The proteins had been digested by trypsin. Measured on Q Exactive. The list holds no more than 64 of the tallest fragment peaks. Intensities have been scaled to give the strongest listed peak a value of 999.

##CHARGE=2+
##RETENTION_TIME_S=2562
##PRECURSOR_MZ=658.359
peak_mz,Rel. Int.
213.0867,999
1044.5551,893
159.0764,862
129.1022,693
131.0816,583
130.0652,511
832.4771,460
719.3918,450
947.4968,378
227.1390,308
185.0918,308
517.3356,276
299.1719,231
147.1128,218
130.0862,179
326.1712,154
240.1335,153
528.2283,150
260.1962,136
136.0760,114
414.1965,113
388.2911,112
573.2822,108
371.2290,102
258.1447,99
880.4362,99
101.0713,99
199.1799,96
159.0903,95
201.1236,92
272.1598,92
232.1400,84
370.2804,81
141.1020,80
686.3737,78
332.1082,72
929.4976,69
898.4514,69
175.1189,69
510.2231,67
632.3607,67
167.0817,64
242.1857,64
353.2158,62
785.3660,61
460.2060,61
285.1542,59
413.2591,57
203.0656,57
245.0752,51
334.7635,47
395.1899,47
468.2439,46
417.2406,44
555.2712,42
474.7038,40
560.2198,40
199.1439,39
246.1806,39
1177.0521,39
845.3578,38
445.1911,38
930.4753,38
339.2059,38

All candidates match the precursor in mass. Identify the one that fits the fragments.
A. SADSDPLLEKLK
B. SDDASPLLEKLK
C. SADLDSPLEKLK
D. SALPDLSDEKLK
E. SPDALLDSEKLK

Option: D; peptide: SALPDLSDEKLK. Tally of matched b and y ions: 5 for A, 5 for B, 5 for C, 11 for D and 7 for E.

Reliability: 99%
Annotation: y1-H2O 129.1022, y1-NH3 130.0862, a2 131.0816, y1 147.1128, b2 159.0764, int PD-CO 185.0918, int LS 201.1236, int SD 203.0656, int PD 213.0867, int EK-H2O 240.1335, y2-H2O 242.1857, int DE 245.0752, int EK 258.1447, y2 260.1962, b3 272.1598, int LPD 326.1712, int SDE 332.1082, int EKL-H2O 353.2158, y3-H2O 370.2804, int EKL 371.2290, y3 388.2911, int LSDE 445.1911, int SDEK 460.2060, y4 517.3356, int PDLSD 528.2283, y5 632.3607, y6 719.3918, y7 832.4771, y8-H2O 929.4976, y8-NH3 930.4753, y8 947.4968, y9 1044.5551